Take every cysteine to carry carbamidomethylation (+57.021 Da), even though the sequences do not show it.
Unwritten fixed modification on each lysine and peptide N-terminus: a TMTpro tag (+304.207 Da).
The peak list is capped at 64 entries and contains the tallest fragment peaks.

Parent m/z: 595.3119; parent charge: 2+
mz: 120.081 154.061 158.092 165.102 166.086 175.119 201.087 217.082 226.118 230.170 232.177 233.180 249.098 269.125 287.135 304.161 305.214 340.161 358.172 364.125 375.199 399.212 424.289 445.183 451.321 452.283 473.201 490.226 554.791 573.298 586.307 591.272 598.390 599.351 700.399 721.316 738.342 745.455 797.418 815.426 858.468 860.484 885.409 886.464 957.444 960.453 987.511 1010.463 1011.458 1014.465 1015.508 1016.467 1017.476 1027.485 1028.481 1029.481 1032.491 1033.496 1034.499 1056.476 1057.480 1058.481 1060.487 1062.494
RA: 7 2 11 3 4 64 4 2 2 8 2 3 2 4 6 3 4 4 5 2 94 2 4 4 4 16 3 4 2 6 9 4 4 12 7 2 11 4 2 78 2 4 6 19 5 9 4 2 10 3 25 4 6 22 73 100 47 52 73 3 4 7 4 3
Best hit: FFTDAER
Estimated probability: 99%
Mods: only the fixed ones
Molecular formula: C48[13C]7H81N11[15N]2O16
Monoisotopic mass: 1188.6100 Da
Precursor error: -0.6 ppm
Cleavages seen: 6 of 6
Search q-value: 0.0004
Peptide ends: one end was not made by the enzyme
Assigned peaks: [(120.081, "F immonium"), (158.092, "y1-NH3"), (175.119, "y1"), (201.087, "int. AE"), (217.082, "int. TD"), (287.135, "y2-NH3"), (304.161, "y2"), (305.214, "intact tag"), (358.172, "y3-NH3"), (375.199, "y3"), (424.289, "a1"), (452.283, "b1"), (473.201, "y4-NH3"), (490.226, "y4"), (586.307, "precursor-H2O++"), (591.272, "y5"), (599.351, "b2"), (700.399, "b3"), (721.316, "y6-NH3"), (738.342, "y6"), (797.418, "b4-H2O"), (815.426, "b4"), (858.468, "a5"), (886.464, "b5"), (987.511, "a6"), (1015.508, "b6")]

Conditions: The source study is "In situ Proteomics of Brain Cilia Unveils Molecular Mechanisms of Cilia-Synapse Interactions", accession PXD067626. organism=Mus musculus. Digestion: trypsin. Spectra were acquired by HCD fragmentation.